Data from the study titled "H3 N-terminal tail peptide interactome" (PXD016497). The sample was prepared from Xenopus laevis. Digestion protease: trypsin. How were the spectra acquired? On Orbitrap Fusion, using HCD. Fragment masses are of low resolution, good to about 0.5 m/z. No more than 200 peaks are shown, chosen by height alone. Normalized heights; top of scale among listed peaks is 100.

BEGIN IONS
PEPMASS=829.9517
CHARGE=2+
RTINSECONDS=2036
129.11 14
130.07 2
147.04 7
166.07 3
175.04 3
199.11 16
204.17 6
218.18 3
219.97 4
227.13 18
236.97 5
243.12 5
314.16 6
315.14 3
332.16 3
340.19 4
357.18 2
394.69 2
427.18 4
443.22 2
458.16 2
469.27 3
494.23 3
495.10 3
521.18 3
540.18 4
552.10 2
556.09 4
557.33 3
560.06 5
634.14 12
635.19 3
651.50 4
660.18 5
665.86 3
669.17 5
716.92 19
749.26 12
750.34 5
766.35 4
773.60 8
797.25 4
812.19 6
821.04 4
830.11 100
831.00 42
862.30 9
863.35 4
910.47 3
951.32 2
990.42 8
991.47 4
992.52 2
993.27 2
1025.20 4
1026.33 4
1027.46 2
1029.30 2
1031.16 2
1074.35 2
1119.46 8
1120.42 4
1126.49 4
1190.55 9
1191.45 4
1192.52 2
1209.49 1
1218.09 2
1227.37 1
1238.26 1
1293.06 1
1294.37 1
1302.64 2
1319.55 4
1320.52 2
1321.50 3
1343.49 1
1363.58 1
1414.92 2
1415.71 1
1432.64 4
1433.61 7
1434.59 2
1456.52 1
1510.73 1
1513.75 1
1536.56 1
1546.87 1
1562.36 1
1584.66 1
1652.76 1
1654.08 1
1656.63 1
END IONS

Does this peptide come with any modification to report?
No, none.

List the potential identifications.
  IILEAEKIDGGSTQGK	very strong

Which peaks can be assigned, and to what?
  129.11 y_1-H2O
  147.04 y_1
  199.11 a_2
  204.17 y_2
  227.13 b_2
  314.16 y_3-H2O
  332.16 y_3
  340.19 b_3
  469.27 b_4
  540.18 b_5
  634.14 y_7
  635.19 y_7 13C
  660.18 y_13++
  669.17 b_6
  716.92 y_14++
  749.26 y_8
  750.34 y_8 13C
  773.60 y_15++
  797.25 b_7
  821.04 p-H2O++
  862.30 y_9
  863.35 y_9 13C
  910.47 b_8
  990.42 y_10
  991.47 y_10 13C
  1119.46 y_11
  1120.42 y_11 13C
  1190.55 y_12
  1191.45 y_12 13C
  1209.49 b_12-NH3
  1319.55 y_13
  1320.52 y_13 13C
  1432.64 y_14

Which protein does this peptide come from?
GTP-binding protein Rheb (rheb.S, A0A1L8FQH6), residues 163 to 178.

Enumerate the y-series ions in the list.
y1, y2, y3, y7, y8, y9, y10, y11, y12, y13, y14 and y15.